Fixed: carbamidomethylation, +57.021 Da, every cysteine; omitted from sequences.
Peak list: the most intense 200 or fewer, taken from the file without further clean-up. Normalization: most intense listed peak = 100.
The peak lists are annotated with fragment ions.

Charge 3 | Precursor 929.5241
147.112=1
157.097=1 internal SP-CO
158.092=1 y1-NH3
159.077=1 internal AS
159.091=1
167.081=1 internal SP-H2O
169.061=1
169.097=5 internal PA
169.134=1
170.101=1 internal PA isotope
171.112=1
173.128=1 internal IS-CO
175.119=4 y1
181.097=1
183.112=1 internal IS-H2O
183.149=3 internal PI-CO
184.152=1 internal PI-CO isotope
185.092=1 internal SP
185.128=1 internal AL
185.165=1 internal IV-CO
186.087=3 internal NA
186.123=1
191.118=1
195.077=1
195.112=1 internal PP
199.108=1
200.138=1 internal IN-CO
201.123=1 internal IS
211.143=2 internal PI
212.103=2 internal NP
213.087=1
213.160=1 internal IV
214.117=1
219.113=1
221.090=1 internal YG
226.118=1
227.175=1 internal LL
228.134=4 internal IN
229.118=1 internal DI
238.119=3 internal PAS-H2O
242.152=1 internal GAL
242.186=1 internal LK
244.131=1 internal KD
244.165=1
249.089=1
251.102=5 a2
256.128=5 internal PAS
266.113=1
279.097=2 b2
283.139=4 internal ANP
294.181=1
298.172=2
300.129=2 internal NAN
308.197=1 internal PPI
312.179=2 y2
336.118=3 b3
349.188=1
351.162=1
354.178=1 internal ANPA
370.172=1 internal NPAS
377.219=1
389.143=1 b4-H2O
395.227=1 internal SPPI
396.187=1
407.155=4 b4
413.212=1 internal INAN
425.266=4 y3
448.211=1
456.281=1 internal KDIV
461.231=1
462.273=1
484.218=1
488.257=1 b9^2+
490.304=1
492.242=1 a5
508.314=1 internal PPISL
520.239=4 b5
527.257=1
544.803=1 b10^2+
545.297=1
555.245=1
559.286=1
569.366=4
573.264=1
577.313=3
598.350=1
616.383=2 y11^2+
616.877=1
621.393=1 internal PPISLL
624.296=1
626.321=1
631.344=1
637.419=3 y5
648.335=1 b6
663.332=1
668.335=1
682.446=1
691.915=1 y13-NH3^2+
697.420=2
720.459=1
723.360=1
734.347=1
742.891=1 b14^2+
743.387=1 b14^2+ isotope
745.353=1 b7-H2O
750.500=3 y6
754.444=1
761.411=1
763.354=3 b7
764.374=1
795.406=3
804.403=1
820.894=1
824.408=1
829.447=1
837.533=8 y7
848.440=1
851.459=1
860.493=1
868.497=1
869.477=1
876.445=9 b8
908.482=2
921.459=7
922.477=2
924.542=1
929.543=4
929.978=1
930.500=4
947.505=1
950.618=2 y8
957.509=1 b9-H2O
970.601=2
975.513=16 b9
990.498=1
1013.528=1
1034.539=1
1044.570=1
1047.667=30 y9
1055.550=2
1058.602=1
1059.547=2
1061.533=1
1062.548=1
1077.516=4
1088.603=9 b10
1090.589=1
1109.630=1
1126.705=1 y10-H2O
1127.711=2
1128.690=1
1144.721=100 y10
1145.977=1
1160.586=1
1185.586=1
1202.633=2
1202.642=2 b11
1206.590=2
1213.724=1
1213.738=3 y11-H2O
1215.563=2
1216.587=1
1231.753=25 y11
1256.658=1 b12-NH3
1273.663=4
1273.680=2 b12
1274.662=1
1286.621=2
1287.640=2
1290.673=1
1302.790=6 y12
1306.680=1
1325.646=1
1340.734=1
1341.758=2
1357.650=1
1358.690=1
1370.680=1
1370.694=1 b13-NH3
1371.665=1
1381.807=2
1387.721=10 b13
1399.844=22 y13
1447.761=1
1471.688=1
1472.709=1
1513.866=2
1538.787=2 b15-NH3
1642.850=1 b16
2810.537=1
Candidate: DYGALKDIVINANPASPPISLLVLHR, probability 0.99
Modified residues: none; Molecular formula: C127H208N34O36; Monoisotopic mass: 2785.5490 Da; Mass error: +0.5 ppm; Organism: Cricetulus griseus; Observed mass: 2785.550 Da; Stretches of unproven order: D1-Y2, L22-V23

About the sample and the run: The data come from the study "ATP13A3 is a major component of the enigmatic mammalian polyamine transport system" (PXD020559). The sample was obtained from Cricetulus griseus. Experimental condition: strain: CHO cells; material: cells; extract: membrane fraction. The peptides result from digestion with trypsin. Instrument of acquisition: Q Exactive HF. Where isotope peaks gave a fragment's charge, it was converted to its singly charged m/z.